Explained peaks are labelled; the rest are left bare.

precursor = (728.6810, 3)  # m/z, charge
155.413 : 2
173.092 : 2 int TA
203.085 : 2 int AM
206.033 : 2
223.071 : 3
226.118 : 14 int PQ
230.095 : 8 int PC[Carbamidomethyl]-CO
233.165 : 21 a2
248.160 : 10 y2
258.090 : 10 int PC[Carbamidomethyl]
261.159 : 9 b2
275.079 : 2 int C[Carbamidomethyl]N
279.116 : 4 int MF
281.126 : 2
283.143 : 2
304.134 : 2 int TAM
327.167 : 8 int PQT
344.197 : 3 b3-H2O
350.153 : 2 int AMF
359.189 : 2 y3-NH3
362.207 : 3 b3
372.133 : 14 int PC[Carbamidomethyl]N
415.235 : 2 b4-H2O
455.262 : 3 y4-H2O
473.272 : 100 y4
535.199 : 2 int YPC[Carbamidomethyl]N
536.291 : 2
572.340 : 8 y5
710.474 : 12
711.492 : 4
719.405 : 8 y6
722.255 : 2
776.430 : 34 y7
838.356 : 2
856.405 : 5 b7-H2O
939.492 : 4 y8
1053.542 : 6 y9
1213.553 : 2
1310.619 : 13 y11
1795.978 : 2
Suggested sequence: LFTAMFYPC[Carbamidomethyl]NYGFVPQTK (99%)
Modifications: carbamidomethylation on C9
Theoretical neutral mass: 2183.0220 Da
Explained intensity: 89%
Protein: Inorganic pyrophosphatase (ppa, A0A060HJW0)
Location: 46-63
Species: Nitrososphaera viennensis

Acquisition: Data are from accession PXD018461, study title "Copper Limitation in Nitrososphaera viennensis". Sample: Nitrososphaera viennensis EN76. Recorded for this sample: strain: EN76; material: cells; treatment: copper limitation (TETA chelator); time: 13 days; extract: TRIzol protein extract. Enzymatic digestion was performed using trypsin. Acquired on Q Exactive Plus. These are deconvoluted peaks, so an ion of higher charge, the precursor included, can appear at its 1+ m/z.